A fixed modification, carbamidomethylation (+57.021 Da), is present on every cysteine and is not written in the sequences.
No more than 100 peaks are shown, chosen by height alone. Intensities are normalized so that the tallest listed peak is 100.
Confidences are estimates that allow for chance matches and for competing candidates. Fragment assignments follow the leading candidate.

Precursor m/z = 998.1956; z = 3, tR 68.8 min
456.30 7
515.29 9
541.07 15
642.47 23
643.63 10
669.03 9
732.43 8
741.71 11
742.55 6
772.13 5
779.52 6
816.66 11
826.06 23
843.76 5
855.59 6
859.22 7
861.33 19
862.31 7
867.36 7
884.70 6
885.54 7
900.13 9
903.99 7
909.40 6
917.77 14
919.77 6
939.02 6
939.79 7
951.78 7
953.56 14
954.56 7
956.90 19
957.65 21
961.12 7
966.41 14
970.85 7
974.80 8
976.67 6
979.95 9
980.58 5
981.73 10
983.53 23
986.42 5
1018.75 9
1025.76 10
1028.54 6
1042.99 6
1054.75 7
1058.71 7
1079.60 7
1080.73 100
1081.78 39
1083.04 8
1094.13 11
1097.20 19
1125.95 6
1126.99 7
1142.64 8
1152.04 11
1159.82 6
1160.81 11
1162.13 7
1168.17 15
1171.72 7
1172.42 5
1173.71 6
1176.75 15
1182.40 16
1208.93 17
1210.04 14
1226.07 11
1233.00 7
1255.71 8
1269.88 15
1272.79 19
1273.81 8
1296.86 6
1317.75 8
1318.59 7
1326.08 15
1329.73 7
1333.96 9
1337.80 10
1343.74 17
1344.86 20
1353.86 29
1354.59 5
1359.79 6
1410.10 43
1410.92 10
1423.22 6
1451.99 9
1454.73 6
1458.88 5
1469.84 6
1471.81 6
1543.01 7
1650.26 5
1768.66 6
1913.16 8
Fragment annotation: 642.47 y5, 741.71 y6 +V, 855.59 y7 +N, 1080.73 y9 +PQ, 541.07 y9++, 1208.93 y10 +Q, 669.03 y11++ +Q, 861.33 y15++, 917.77 y16++ +L, 1018.75 y18++ +AM, 1162.13 y21++ +ASQ(deam), 1226.07 y22++ +Q, 1269.88 y23++ +S, 1326.08 y24++ +L, 1028.54 b10, 1272.79 b12 +ML, 1343.74 b13 +A, 1471.81 b14 +Q, 1543.01 b15 +A, 772.13 b15++, 1913.16 b18 +NQQ, 956.90 b18++, 1296.86 b24++, 1410.10 b26++ +LL, 1142.64 b11-NH3, 1255.71 b12-NH3, 983.53 y8 or y17++, 643.63 y5 13C, 742.55 y6 13C, 1081.78 y9 13C, 1210.04 y10 13C, 1273.81 b12 13C
Putative IDs:
1. NNILSQASQ(deam)AMLAQANQQPQNVLQLLR: unlikely, 35%
2. NNILSQ(deam)ASQAMLAQANQQPQNVLQLLR: unlikely, 30%
3. N(deam)NILSQASQAMLAQANQQPQNVLQLLR: unlikely, 15%
4. NN(deam)ILSQASQAMLAQANQQPQNVLQLLR: unlikely, 15%
The site of the modification is ambiguous.

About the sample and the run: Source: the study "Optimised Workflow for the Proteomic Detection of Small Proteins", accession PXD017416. Source species: Bacillus subtilis subsp. subtilis str. 168. Experimental condition: strain: 168 trp+; material: cells (intracellular proteins); extract: Lys-C digest; method: LTQ Orbitrap Elite, CID. Frag. method: CID. Expect fragment mass errors of up to 0.5 m/z.